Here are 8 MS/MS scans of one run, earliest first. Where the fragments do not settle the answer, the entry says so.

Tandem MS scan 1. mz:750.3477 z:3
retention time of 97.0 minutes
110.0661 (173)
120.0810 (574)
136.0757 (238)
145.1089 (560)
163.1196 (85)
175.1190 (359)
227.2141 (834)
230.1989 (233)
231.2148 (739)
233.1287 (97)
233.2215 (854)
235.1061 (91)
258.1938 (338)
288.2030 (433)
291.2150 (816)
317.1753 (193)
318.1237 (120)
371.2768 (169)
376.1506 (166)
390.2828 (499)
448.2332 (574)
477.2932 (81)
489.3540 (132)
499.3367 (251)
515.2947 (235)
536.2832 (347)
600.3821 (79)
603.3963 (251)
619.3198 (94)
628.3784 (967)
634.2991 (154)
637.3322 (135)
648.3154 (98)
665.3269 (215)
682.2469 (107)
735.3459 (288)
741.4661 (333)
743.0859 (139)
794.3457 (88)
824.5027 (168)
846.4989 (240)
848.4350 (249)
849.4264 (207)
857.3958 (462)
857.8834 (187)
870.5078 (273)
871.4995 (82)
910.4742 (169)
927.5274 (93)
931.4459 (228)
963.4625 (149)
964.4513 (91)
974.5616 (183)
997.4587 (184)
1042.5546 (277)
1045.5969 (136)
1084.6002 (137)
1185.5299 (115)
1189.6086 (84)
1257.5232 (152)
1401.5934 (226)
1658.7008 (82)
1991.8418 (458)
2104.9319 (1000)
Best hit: [+144.1021]-LYDTYGFPYDLTADIC[+57.0215]R plus a sodium ion in place of a proton (+21.982 Da), site not determined [0.90]
Fragment annotation: 120.0810 is imm(F) | 136.0757 is imm(Y) | 145.1089 is cleaved tag | 175.1190 is y1+ | 230.1989 is a1+ | 258.1938 is b1+ | 318.1237 is y2-NH3+ | 448.2332 is y3+ | 536.2832 is b3+ | 619.3198 is b4-H2O+ | 634.2991 is y5+ | 637.3322 is b4+ | 735.3459 is y6+ | 848.4350 is y7+ | 1991.8418 is y16+

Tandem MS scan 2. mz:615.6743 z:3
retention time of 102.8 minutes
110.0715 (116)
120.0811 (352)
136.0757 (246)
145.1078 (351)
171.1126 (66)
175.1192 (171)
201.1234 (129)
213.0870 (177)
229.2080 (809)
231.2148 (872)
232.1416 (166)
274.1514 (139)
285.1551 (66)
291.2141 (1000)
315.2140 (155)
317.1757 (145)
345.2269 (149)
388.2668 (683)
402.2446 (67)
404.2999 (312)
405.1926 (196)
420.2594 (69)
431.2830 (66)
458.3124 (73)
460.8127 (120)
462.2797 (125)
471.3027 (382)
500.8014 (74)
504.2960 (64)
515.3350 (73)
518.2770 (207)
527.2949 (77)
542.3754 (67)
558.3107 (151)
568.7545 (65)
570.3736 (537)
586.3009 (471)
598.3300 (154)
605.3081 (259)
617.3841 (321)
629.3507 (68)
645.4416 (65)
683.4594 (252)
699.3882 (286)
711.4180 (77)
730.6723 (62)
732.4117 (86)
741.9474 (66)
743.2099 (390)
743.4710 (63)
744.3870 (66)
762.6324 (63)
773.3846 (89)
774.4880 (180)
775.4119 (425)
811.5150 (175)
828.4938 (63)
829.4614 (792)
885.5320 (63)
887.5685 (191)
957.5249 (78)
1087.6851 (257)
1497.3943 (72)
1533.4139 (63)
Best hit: [+144.1021]-EMLSIGLQPDILICR [0.99]
Fragment annotation: 145.1078 is cleaved tag | 175.1192 is y1+ | 274.1514 is b1+ | 405.1926 is b2+ | 504.2960 is y4+ | 518.2770 is b3+ | 527.2949 is y9-NH3++ | 605.3081 is b4+ | 617.3841 is y5+ | 732.4117 is y6+ | 775.4119 is b6+ | 829.4614 is y7+ | 957.5249 is y8+

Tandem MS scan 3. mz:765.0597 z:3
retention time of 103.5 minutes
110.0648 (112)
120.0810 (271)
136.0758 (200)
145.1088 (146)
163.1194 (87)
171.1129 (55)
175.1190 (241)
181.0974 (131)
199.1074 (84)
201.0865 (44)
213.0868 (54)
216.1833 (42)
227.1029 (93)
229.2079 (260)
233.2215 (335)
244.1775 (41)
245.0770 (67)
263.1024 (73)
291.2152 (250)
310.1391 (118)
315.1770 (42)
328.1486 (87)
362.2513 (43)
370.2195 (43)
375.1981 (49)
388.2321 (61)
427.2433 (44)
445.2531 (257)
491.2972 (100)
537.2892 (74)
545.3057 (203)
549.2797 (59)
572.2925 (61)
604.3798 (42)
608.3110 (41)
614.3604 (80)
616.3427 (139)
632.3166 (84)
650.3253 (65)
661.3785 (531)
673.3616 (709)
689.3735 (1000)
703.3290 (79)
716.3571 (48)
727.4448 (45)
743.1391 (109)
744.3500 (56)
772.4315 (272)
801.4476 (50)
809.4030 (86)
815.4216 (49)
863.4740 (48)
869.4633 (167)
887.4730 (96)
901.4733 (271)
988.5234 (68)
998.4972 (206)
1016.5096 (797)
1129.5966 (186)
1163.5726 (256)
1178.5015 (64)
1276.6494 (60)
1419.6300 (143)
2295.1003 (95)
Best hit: [+144.1021]-VGSGPFPTELFDEVGAGLAER as its M+1 isotope [0.99]
Fragment annotation: 120.0810 is imm(F) | 145.1088 is cleaved tag | 171.1129 is int. GL | 175.1190 is y1+ | 181.0974 is int. PT-H2O | 199.1074 is int. PT | 201.0865 is int. AE | 216.1833 is a1+ | 244.1775 is b1+ | 245.0770 is int. DE | 263.1024 is int. FD | 310.1391 is int. PTE-H2O | 328.1486 is int. PTE | 370.2195 is b3-H2O+ | 375.1981 is y3+ | 388.2321 is b3+ | 427.2433 is b4-H2O+ | 445.2531 is b4+ | 545.3057 is y5+ | 616.3427 is y6+ | 661.3785 is a6+ | 673.3616 is y7+ | 689.3735 is b6+ | 703.3290 is int. PTELFD | 772.4315 is y8+ | 869.4633 is b8-H2O+ | 887.4730 is b8+ | 901.4733 is y9+ | 988.5234 is a9+ | 998.4972 is b9-H2O+ | 1016.5096 is b9+ | 1129.5966 is b10+ | 1163.5726 is y11+

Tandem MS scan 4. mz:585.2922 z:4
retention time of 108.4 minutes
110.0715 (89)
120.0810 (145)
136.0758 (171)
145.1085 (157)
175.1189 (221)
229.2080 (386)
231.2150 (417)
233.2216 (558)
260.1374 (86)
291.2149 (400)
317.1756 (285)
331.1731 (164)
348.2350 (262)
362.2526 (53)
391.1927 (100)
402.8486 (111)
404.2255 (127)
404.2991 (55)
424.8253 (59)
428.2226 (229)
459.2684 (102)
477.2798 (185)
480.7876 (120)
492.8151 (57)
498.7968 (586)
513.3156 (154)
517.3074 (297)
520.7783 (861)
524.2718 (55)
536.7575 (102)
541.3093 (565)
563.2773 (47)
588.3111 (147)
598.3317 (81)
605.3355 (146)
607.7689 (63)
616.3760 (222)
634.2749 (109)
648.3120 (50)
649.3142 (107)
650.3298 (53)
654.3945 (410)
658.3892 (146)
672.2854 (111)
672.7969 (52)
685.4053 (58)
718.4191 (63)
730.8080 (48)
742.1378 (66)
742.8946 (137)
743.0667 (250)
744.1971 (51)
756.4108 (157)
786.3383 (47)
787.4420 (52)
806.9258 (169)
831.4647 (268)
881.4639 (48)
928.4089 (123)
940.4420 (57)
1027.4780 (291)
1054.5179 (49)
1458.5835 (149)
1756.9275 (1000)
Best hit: [+144.1021]-DAPILLLDEATSALDNESER with a sodium ion in place of a proton (+21.982 Da) (unlocalised) [0.90]
Fragment annotation: 145.1085 is cleaved tag | 175.1189 is y1+ | 260.1374 is b1+ | 331.1731 is b2+ | 391.1927 is y3+ | 428.2226 is b3+ | 513.3156 is a4+ | 541.3093 is b4+ | 607.7689 is y11++ | 634.2749 is y5+ | 654.3945 is b5+ | 672.2854 is y12++ | 786.3383 is y14++ | 1458.5835 is y13+

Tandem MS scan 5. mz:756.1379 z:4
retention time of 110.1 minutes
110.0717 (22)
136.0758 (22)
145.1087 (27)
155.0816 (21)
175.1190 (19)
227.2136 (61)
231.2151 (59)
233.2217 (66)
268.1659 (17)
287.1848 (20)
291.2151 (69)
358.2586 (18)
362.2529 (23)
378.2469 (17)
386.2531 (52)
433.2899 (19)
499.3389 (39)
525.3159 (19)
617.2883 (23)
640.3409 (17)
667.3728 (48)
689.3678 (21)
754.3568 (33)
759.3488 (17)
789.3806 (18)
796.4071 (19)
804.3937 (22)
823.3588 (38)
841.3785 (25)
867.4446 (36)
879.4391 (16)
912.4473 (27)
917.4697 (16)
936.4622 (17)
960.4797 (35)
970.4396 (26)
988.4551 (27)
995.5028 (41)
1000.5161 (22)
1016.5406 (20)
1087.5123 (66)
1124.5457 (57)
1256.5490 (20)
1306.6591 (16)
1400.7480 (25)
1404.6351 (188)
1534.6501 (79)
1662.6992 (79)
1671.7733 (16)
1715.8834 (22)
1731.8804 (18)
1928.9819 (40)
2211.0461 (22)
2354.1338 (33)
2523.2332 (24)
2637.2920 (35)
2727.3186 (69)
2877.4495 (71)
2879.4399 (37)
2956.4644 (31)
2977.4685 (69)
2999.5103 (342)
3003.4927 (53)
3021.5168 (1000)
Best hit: [+144.1021]-IDEN[+0.9840]HSFVMADIPGLIEGAAEGAGLGHR [0.90]
Fragment annotation: 110.0717 is imm(H) | 145.1087 is cleaved tag | 175.1190 is y1+ | 268.1659 is int. IPG | 617.2883 is b4+ | 667.3728 is y7+ | 754.3568 is b5+ | 759.3488 is b12++ | 796.4071 is y8+ | 823.3588 is b6-H2O+ | 841.3785 is b6+ | 867.4446 is y9+ | 970.4396 is b7-H2O+ | 988.4551 is b7+ | 995.5028 is y11+ | 1087.5123 is b8+ | 1124.5457 is y12+ | 1404.6351 is b11+ | 1671.7733 is b14+ | 1715.8834 is y18-NH3+ | 2523.2332 is b24-NH3+

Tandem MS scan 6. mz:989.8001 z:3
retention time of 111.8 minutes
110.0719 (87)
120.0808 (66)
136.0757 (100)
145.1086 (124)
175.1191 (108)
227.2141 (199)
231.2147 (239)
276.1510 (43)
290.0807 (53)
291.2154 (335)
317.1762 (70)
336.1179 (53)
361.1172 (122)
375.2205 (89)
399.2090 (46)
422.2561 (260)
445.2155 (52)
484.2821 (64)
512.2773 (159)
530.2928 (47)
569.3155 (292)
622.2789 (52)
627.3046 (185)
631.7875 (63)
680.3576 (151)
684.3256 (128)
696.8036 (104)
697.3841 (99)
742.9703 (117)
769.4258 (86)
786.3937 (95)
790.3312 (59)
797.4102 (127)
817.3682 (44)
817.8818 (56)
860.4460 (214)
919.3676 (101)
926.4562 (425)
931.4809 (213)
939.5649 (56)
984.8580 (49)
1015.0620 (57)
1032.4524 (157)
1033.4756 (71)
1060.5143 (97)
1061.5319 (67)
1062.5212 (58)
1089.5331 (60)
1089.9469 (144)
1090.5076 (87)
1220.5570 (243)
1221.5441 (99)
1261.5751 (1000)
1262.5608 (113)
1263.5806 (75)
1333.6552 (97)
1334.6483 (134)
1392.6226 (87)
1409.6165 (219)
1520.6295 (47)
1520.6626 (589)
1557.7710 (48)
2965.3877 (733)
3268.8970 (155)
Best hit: [+144.1021]-MVHN[+0.9840]GIEYGDMQLIC[+57.0215]EAYQFMK[+144.1021] as its M+1 isotope [0.90]
Fragment annotation: 110.0719 is imm(H) | 120.0808 is imm(F) | 136.0757 is imm(Y) | 145.1086 is cleaved tag | 276.1510 is b1+ | 290.0807 is int. C[+57.0215]E | 291.2154 is y1+ | 336.1179 is int. YGD | 361.1172 is int. C[+57.0215]EA | 375.2205 is b2+ | 399.2090 is b6++ | 422.2561 is y2+ | 484.2821 is a3+ | 512.2773 is b3+ | 569.3155 is y3+ | 622.2789 is b10-H2O++ | 627.3046 is b4+ | 680.3576 is y4-NH3+ | 684.3256 is b5+ | 696.8036 is b11++ | 697.3841 is y4+ | 797.4102 is b6+ | 817.3682 is b13++ | 860.4460 is y5+ | 926.4562 is b7+ | 931.4809 is y6+ | 1060.5143 is y7+ | 1089.5331 is b8+ | 1220.5570 is y8+ | 1261.5751 is b10+ | 1333.6552 is y9+ | 1334.6483 is y9+ isotope | 1392.6226 is b11+ | 1520.6626 is b12+ | 1557.7710 is y11-NH3+

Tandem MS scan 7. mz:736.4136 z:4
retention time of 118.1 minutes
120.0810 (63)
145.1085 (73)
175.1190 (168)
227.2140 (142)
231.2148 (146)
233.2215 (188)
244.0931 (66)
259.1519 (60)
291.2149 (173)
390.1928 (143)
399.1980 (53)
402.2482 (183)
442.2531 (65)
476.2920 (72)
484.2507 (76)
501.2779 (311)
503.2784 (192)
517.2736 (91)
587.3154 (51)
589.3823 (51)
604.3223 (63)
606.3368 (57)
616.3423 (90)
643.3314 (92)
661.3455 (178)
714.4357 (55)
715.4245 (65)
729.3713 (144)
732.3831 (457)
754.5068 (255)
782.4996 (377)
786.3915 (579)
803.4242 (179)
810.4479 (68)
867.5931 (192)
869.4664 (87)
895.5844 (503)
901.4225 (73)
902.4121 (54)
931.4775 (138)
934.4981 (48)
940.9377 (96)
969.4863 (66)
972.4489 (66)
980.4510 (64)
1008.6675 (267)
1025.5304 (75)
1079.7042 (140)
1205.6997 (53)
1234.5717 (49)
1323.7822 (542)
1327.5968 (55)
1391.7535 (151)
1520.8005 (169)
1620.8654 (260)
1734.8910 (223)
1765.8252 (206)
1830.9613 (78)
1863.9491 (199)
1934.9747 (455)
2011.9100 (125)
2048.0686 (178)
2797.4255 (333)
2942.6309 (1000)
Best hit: no peptide assigned

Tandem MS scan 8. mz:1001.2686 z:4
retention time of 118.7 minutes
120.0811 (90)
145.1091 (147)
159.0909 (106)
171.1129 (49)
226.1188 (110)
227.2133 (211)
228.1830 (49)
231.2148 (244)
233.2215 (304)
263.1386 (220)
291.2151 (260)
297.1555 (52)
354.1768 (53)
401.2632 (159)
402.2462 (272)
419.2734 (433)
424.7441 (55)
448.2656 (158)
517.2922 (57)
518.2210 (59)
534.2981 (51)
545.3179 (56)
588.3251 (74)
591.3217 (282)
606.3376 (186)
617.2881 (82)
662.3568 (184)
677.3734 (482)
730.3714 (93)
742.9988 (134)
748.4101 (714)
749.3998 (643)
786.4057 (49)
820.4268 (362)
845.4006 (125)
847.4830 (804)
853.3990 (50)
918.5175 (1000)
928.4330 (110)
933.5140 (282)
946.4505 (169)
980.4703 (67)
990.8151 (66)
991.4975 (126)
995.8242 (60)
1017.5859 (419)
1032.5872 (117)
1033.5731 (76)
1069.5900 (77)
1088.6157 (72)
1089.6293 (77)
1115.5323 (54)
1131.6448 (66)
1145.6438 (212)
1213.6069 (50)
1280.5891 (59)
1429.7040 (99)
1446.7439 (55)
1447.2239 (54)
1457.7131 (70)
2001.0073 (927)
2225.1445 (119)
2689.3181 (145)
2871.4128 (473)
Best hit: [+144.1021]-FGVSAAAVAVAGPAGAGAADAEEK[+144.1021]TEFDVVLASAGDQK[+144.1021], carrying a sodium ion in place of a proton (+21.982 Da) at an undetermined site [0.90]
Fragment annotation: 120.0811 is imm(F) | 145.1091 is cleaved tag | 171.1129 is int. AV | 226.1188 is int. AGP | 291.2151 is y1+ | 297.1555 is int. AGPA | 354.1768 is int. PAGAG | 401.2632 is y2-H2O+ | 402.2462 is y2-NH3+ | 419.2734 is y2+ | 448.2656 is b3+ | 517.2922 is b4-H2O+ | 534.2981 is y3+ | 588.3251 is b5-H2O+ | 591.3217 is y4+ | 606.3376 is b5+ | 662.3568 is y5+ | 677.3734 is b6+ | 748.4101 is b7+ | 749.3998 is y6+ | 820.4268 is y7+ | 847.4830 is b8+ | 918.5175 is b9+ | 933.5140 is y8+ | 995.8242 is y28+++ | 1017.5859 is b10+ | 1032.5872 is y9+ | 1088.6157 is b11+ | 1131.6448 is y10+ | 1145.6438 is b12+ | 1457.7131 is y27++ | 2225.1445 is y18+ | 2689.3181 is y24+ | 2871.4128 is b28+

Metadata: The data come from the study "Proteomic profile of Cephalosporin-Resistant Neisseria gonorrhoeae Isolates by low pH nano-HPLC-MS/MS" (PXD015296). The sample was sourced from Neisseria gonorrhoeae. The study compares the whole-cell proteomes of three extended-spectrum cephalosporin-resistant Neisseria gonorrhoeae clinical isolates with the susceptible reference strain ATCC 49226 to explore resistance mechanisms. All four strains were labelled with iTRAQ 4plex, mixed, and fractionated by high-pH reversed-phase chromatography before low-pH nano-LC-MS/MS. Cells grown 20 h on GC agar, lysed in urea/SDS with sonication, reduced, alkylated, acetone-precipitated, trypsin-digested, iTRAQ 4plex labelled and pooled; high-pH RP fractionation into 12 fractions; nano-LC C18 on Q Exactive. Sample conditions: material: cells; medium: GC agar; time: 20 h growth; extract: whole-cell lysate, tryptic peptides; itraq channels: reference strain ATCC 49226 (114) and three cephalosporin-resistant clinical isolates (115, 116, 117). The proteins had been digested by trypsin. Measured on Q Exactive.